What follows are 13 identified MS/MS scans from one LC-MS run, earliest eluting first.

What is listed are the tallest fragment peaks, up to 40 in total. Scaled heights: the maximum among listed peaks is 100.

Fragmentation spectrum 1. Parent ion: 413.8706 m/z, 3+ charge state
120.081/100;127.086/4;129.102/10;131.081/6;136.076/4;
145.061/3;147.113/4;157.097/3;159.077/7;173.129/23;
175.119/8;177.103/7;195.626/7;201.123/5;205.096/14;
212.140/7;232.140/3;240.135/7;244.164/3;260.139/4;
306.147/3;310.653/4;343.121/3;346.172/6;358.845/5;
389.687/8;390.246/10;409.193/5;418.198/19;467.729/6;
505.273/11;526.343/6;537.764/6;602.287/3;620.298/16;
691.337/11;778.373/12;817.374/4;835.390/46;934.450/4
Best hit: FGTVGSADDSKR
Match probability: 99%
Formula: C51H82N16O20 | Monoisotopic mass: 1238.5891 Da
Fragment matches: 175.119 y1; 390.246 y3; 195.626 y3^2; 505.273 y4; 310.653 y5^2; 691.337 y6; 346.172 y6^2; 778.373 y7; 389.687 y7^2; 835.390 y8; 418.198 y8^2; 934.450 y9; 467.729 y9^2; 205.096 b2; 306.147 b3; 620.298 b7; 817.374 y8-H2O; 409.193 y8-H2O^2; 537.764 y11-H2O^2; 602.287 b7-H2O; 177.103 a2; 129.102 internal VG-CO; 131.081 internal GT-CO; 145.061 internal GS; 157.097 internal VG; 159.077 internal GT; 173.129 internal TV-CO; 201.123 internal TV; 120.081 immonium F

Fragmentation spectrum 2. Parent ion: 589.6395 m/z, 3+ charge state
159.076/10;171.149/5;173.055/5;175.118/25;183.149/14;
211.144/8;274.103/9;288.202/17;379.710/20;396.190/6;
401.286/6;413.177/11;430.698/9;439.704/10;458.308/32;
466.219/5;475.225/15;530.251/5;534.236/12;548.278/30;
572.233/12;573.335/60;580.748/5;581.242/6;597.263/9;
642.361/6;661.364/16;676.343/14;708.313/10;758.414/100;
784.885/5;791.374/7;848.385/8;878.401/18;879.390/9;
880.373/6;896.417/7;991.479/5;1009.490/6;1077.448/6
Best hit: STHSPSPTTIPLSAAGSR
Match probability: 90%
Formula: C74H123N23O27 | Monoisotopic mass: 1765.8959 Da
Fragment matches: 175.118 y1; 548.278 y6; 661.364 y7; 758.414 y8; 379.710 y8^2; 413.177 b4; 597.263 b6; 896.417 b9; 1009.490 b10; 878.401 b9-H2O; 439.704 b9-H2O^2; 991.479 b10-H2O; 159.076 internal SA; 183.149 internal IP-CO; 211.144 internal IP

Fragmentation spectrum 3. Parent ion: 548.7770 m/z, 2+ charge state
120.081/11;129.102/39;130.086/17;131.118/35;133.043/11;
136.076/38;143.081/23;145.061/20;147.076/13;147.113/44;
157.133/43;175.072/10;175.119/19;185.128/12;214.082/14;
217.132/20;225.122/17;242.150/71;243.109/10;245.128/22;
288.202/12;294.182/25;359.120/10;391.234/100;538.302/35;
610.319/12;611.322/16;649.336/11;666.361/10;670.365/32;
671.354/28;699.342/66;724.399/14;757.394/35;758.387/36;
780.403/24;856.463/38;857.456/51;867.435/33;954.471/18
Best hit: AAAC[+57.0215]ISFATGK
Match probability: 90%
Formula: C47H77N13O15S | Monoisotopic mass: 1095.5383 Da
Fragment matches: 147.113 y1; 610.319 y6; 954.471 y9; 143.081 b2; 129.102 y1-H2O; 130.086 y1-NH3; 120.081 immonium F; 133.043 immonium C(cam)

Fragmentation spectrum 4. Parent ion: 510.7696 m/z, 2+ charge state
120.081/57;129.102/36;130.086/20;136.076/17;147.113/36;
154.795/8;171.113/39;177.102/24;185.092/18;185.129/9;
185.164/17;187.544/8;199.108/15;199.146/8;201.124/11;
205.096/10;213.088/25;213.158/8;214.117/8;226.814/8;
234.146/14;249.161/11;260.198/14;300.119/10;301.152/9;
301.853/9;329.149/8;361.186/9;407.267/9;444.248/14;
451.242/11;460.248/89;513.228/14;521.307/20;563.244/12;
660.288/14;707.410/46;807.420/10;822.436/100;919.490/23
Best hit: TPDSVNFLK
Match probability: 99%
Formula: C46H73N11O15 | Monoisotopic mass: 1019.5288 Da
Fragment matches: 147.113 y1; 260.198 y2; 407.267 y3; 521.307 y4; 707.410 y6; 822.436 y7; 919.490 y8; 460.248 y8^2; 199.108 b2; 129.102 y1-H2O; 130.086 y1-NH3; 451.242 y8-H2O^2; 171.113 a2; 185.092 internal PD-CO; 213.088 internal PD; 214.117 internal VN; 300.119 internal PDS; 301.152 internal SVN; 361.186 internal VNF; 513.228 internal PDSVN; 120.081 immonium F

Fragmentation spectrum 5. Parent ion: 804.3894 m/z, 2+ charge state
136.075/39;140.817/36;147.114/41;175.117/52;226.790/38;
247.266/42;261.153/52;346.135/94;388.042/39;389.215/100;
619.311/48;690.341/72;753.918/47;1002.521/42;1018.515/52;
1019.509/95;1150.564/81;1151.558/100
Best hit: SSNGLMNTLATEGANK
Match probability: 90%
Formula: C64H110N20O26S | Monoisotopic mass: 1606.7621 Da
Fragment matches: 147.114 y1; 261.153 y2; 389.215 y4; 619.311 y6; 690.341 y7; 1018.515 y10; 346.135 b4

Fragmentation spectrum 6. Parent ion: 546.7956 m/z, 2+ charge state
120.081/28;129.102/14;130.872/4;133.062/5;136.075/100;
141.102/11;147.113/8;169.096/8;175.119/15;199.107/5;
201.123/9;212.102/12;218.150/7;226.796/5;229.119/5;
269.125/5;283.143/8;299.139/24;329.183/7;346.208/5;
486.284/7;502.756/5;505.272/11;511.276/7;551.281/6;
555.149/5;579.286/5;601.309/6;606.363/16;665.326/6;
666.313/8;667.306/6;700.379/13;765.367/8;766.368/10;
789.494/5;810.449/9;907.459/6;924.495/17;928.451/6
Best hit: APNGFFLQAK
Match probability: 99%
Formula: C52H77N13O13 | Monoisotopic mass: 1091.5764 Da
Fragment matches: 147.113 y1; 218.150 y2; 346.208 y3; 606.363 y5; 810.449 y7; 924.495 y8; 511.276 y9^2; 169.096 b2; 283.143 b3; 129.102 y1-H2O; 201.123 y2-NH3; 329.183 y3-NH3; 907.459 y8-NH3; 141.102 a2; 269.125 internal PNG; 120.081 immonium F

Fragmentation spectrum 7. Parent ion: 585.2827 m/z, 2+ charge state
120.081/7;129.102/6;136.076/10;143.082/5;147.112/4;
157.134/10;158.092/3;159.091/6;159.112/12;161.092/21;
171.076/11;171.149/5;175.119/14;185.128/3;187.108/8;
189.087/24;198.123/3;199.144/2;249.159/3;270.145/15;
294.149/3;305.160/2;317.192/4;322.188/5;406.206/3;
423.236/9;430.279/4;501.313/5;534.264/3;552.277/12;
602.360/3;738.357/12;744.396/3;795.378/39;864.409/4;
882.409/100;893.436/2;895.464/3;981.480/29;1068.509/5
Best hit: TSVSGWETFR
Match probability: 99%
Formula: C52H76N14O17 | Monoisotopic mass: 1168.5513 Da
Fragment matches: 175.119 y1; 322.188 y2; 423.236 y3; 552.277 y4; 738.357 y5; 795.378 y6; 882.409 y7; 981.480 y8; 1068.509 y9; 189.087 b2; 158.092 y1-NH3; 305.160 y2-NH3; 406.206 y3-NH3; 534.264 y4-H2O; 171.076 b2-H2O; 270.145 b3-H2O; 161.092 a2; 159.112 internal SV-CO; 187.108 internal SV; 120.081 immonium F; 159.091 immonium W

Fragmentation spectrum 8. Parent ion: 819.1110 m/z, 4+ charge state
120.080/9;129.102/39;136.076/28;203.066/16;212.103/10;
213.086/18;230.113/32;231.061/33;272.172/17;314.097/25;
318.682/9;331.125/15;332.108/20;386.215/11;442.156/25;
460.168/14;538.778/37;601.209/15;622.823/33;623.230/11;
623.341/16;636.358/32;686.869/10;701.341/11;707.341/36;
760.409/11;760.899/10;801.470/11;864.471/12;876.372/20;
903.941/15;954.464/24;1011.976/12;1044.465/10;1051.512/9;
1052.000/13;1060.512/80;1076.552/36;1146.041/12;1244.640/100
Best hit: DDTQYSDGTGNPDTGDDFKPAPDIDHLNPR
Match probability: 99%
Formula: C137H201N39O55 | Monoisotopic mass: 3272.4130 Da
Fragment matches: 272.172 y2; 386.215 y3; 636.358 y5; 318.682 y5^2; 864.471 y7; 1076.552 y9; 538.778 y9^2; 1244.640 y11; 622.823 y11^2; 686.869 y12^2; 760.409 y13^2; 903.941 y16^2; 954.464 y17^2; 1011.976 y18^2; 1060.512 y19^2; 707.341 y19^3; 1146.041 y21^2; 231.061 b2; 332.108 b3; 460.168 b4; 623.230 b5; 1052.000 y19-NH3^2; 314.097 b3-H2O; 442.156 b4-H2O; 203.066 a2; 212.103 internal NP; 213.086 internal PD; 230.113 internal TQ; 331.125 internal DGTG; 601.209 internal PDTGDD; 120.080 immonium F; 136.076 immonium Y

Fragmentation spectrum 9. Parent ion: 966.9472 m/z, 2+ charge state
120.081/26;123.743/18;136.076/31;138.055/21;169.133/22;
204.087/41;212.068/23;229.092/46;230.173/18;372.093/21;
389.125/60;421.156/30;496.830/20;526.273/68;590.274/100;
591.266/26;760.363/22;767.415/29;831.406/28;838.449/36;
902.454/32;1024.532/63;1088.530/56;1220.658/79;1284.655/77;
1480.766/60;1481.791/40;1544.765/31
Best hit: NNC[+57.0215]PYPVWAAAVPGGGM[+15.9949]R
Match probability: 85%
Alternatives: something unlisted, 15%
Formula: C84H125N25O24S2 | Monoisotopic mass: 1931.8771 Da
Fragment matches: 590.274 y6; 760.363 y8; 831.406 y9; 902.454 y10; 1088.530 y11; 1284.655 y13; 1544.765 y15; 229.092 b2; 389.125 b3; 526.273 y6-CH4SO; 767.415 y9-CH4SO; 838.449 y10-CH4SO; 1024.532 y11-CH4SO; 1220.658 y13-CH4SO; 1480.766 y15-CH4SO; 212.068 b2-NH3; 372.093 b3-NH3; 421.156 internal C[+57.0215]PY; 136.076 immonium Y

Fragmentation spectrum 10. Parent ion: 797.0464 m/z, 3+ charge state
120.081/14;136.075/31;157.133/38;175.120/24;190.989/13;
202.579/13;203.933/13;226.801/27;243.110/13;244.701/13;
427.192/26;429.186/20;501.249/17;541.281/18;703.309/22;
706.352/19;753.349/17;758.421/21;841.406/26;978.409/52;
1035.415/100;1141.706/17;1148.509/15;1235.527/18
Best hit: AIDDNVNVLSLSLGGSMSDYYR
Match probability: 90%
Formula: C102H161N27O37S | Monoisotopic mass: 2388.1267 Da
Fragment matches: 175.120 y1; 501.249 y3; 703.309 y5; 978.409 y8; 1035.415 y9; 1148.509 y10; 1235.527 y11; 841.406 b8; 157.133 a2; 136.075 immonium Y

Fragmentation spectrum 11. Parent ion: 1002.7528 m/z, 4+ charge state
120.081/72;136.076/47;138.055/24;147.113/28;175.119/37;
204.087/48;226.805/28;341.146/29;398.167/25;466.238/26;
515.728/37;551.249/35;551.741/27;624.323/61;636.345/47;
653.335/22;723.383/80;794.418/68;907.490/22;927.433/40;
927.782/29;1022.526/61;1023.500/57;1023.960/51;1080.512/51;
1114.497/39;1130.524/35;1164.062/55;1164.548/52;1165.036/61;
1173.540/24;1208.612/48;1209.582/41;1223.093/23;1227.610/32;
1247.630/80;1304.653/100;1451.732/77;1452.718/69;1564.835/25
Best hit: TPSGSSSNTQTAPFGRPEDQLVSVLFGPQDLASGLYQR
Match probability: 90%
Formula: C174H271N49O60 | Monoisotopic mass: 4006.9661 Da
Fragment matches: 175.119 y1; 466.238 y3; 636.345 y5; 723.383 y6; 794.418 y7; 907.490 y8; 1022.526 y9; 1247.630 y11; 624.323 y11^2; 1304.653 y12; 1451.732 y13; 1564.835 y14; 1164.062 b23-H2O^2; 1164.548 b23-NH3^2; 341.146 internal PQD; 398.167 internal GPQD; 120.081 immonium F; 136.076 immonium Y

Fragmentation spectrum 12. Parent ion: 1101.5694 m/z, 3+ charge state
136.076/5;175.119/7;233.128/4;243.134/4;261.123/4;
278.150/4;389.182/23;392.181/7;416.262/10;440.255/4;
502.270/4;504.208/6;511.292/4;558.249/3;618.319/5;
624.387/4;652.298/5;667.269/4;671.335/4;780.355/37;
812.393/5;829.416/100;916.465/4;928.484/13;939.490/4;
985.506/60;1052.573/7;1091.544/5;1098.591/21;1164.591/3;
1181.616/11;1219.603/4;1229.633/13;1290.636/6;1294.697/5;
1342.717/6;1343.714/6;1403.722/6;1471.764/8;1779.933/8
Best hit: IYDPYQPTLQALGGSNIELMLGVPNSDLQR
Match probability: 99%
Formula: C146H232N38O47S | Monoisotopic mass: 3301.6653 Da
Fragment matches: 175.119 y1; 416.262 y3; 618.319 y5; 829.416 y7; 928.484 y8; 985.506 y9; 1098.591 y10; 1229.633 y11; 1342.717 y12; 1471.764 y13; 392.181 b3; 652.298 b5; 780.355 b6; 1091.544 b9; 1219.603 b10; 1290.636 b11; 1403.722 b12; 812.393 y7-NH3; 233.128 internal PY-CO; 243.134 internal IE; 261.123 internal PY; 389.182 internal PYQ; 504.208 internal DPYQ; 511.292 internal PTLQA; 136.076 immonium Y; 1343.714 y12 iso1

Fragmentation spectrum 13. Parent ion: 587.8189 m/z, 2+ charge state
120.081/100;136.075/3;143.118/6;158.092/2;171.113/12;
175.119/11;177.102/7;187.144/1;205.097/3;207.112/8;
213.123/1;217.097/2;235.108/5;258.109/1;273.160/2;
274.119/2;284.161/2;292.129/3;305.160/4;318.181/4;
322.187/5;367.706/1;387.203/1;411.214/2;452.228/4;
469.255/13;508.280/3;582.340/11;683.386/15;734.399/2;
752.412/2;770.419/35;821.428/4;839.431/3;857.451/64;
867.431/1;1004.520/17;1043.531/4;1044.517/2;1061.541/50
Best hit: LGFSSTLFFR
Match probability: 99%
Formula: C57H83N13O14 | Monoisotopic mass: 1173.6182 Da
Fragment matches: 175.119 y1; 322.187 y2; 469.255 y3; 582.340 y4; 683.386 y5; 770.419 y6; 857.451 y7; 1004.520 y8; 1061.541 y9; 171.113 b2; 318.181 b3; 158.092 y1-NH3; 305.160 y2-NH3; 452.228 y3-NH3; 752.412 y6-H2O; 1043.531 y9-H2O; 1044.517 y9-NH3; 387.203 b4-H2O; 143.118 a2; 177.102 internal GF-CO; 205.097 internal GF; 207.112 internal FS-CO; 217.097 internal FS-H2O; 235.108 internal FS; 274.119 internal GFS-H2O; 292.129 internal GFS; 120.081 immonium F

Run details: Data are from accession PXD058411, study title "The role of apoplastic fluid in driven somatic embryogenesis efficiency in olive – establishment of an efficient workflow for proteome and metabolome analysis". Source organism: Olea europaea subsp. europaea. Recorded for this sample: strain: cultivar Galega vulgar, embryogenic line; material: conditioned culture medium (secretome). Digested with trypsin. Data were collected on Orbitrap Exploris 240.